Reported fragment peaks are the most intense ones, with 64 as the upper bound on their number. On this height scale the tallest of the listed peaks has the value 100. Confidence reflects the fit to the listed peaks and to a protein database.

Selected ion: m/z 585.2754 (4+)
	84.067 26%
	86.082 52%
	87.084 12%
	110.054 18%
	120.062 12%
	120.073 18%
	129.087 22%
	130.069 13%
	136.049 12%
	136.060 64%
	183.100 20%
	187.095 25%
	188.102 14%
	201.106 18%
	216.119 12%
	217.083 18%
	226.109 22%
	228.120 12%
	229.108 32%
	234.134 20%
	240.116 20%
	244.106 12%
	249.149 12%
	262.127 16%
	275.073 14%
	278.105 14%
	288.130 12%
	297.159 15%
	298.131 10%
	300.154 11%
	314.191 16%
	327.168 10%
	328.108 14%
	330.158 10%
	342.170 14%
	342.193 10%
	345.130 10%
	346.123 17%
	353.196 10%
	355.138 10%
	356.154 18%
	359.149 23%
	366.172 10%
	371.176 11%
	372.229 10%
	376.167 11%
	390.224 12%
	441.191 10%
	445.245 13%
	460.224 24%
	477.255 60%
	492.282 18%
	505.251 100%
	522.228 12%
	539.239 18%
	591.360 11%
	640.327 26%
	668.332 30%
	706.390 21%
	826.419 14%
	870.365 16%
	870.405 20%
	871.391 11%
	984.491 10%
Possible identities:
#1 RGGAYYSDAAC[+57.0215]NLISSIYNDK | low
Annotation:
539.239  y4+
342.193  b4+
505.251  b5+ +Y
870.365  b8+ +YSD
522.228  y4-NH3+
314.191  a4+
477.255  a5+

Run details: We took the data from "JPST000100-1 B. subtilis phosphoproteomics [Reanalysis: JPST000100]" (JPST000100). The sample was sourced from Bacillus subtilis. Sample details: extract: phosphopeptide enrichment. Peptides were generated by digestion with trypsin. Measured on TripleTOF 5600.